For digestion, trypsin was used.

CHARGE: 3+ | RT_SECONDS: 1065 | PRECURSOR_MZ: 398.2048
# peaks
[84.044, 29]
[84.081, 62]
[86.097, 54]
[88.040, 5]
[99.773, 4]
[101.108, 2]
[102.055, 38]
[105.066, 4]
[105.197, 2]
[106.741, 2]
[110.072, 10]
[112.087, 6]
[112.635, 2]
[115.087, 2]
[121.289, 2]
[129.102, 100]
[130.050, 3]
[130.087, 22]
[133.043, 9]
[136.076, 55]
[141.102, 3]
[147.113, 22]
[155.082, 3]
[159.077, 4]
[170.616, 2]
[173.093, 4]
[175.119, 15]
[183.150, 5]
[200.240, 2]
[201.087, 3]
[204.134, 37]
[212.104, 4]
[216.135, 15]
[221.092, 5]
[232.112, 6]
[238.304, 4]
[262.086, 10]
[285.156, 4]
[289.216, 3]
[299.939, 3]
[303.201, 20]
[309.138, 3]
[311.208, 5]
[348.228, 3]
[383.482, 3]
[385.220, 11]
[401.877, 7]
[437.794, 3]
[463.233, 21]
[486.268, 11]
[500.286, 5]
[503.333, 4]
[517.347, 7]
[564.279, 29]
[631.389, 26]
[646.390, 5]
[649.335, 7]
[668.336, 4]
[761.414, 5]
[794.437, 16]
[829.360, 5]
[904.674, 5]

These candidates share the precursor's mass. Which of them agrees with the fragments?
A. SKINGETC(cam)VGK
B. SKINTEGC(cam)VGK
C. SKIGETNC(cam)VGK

Best fit: A
Matched b and y ions per candidate: 7 for A, 5 for B and 5 for C.

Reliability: 99%
Identified fragments: 84.044 is imm(E-H2O) | 84.081 is imm(K-NH3) | 86.097 is imm(L/I) | 101.108 is imm(K) | 102.055 is imm(E) | 129.102 is y1-H2O | 130.087 is y1-NH3 | 133.043 is imm(C(cam)) | 147.113 is y1 | 204.134 is y2 | 216.135 is b2 | 285.156 is int(ING) | 303.201 is y3 | 311.208 is b3-H2O | 463.233 is y4 | 500.286 is b5 | 564.279 is y5